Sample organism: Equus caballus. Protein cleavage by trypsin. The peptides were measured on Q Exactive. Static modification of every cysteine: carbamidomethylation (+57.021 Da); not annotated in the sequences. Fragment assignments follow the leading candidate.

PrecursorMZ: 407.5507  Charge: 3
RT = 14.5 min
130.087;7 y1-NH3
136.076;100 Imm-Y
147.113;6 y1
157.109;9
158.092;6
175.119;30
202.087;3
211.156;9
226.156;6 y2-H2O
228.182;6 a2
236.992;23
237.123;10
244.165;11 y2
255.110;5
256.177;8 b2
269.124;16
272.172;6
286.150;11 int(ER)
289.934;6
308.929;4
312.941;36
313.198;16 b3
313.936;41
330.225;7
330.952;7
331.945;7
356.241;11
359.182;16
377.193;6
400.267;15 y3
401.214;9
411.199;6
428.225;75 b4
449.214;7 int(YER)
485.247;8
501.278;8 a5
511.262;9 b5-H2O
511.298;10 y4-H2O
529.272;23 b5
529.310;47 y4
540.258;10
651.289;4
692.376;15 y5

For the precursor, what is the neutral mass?
1219.630 Da, calculated as (m/z − 1.00728) × 3.

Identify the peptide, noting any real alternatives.
RVGDTYERPK
Probability correct: 99%